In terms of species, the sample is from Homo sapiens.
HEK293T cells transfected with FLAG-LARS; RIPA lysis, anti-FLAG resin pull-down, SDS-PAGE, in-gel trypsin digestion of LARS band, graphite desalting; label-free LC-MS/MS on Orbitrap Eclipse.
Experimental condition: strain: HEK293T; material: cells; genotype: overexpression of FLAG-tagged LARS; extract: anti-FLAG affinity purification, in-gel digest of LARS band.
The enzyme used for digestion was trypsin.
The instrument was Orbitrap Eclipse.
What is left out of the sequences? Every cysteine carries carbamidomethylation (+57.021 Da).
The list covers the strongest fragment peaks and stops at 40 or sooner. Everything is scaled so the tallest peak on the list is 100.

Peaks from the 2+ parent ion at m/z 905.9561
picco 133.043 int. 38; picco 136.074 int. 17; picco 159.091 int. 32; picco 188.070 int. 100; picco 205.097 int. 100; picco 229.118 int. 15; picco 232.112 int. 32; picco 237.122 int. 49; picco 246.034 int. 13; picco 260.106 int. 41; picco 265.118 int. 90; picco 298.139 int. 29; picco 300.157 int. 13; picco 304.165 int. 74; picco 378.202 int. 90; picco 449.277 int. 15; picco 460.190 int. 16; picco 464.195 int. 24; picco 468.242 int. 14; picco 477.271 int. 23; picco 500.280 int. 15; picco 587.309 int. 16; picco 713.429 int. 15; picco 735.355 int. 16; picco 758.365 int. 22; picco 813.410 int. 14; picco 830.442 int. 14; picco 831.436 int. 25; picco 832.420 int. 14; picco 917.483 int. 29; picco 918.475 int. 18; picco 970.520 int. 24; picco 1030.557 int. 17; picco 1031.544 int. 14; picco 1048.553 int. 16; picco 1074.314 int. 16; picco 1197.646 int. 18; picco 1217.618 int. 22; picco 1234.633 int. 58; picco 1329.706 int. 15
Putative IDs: {"TYLVGNSLSLADLCVW": "confident"}
Error: +0.3 ppm | Explained intensity: 63% | Protein match: Bifunctional glutamate/proline--tRNA ligase (EPRS1, P07814) | Species: Homo sapiens
Fragment assignments:
picco 133.043 int. 38 = imm. C(cam); picco 136.074 int. 17 = imm. Y; picco 159.091 int. 32 = imm. W; picco 188.070 int. 100 = ?; picco 205.097 int. 100 = y1+; picco 229.118 int. 15 = internal-DL; picco 232.112 int. 32 = internal-CV-CO; picco 237.122 int. 49 = a2+; picco 246.034 int. 13 = ?; picco 260.106 int. 41 = internal-CV; picco 265.118 int. 90 = b2+; picco 298.139 int. 29 = ?; picco 300.157 int. 13 = internal-LAD; picco 304.165 int. 74 = y2+; picco 378.202 int. 90 = b3+; picco 449.277 int. 15 = a4+; picco 460.190 int. 16 = ?; picco 464.195 int. 24 = y3+; picco 468.242 int. 14 = ?; picco 477.271 int. 23 = b4+; picco 500.280 int. 15 = ?; picco 587.309 int. 16 = ?; picco 713.429 int. 15 = ?; picco 735.355 int. 16 = ?; picco 758.365 int. 22 = ?; picco 813.410 int. 14 = ?; picco 830.442 int. 14 = b8-H2O+; picco 831.436 int. 25 = ?; picco 832.420 int. 14 = ?; picco 917.483 int. 29 = ?; picco 918.475 int. 18 = ?; picco 970.520 int. 24 = ?; picco 1030.557 int. 17 = b10-H2O+; picco 1031.544 int. 14 = b10-NH3+; picco 1048.553 int. 16 = ?; picco 1074.314 int. 16 = ?; picco 1197.646 int. 18 = ?; picco 1217.618 int. 22 = ?; picco 1234.633 int. 58 = b12+; picco 1329.706 int. 15 = b13-H2O+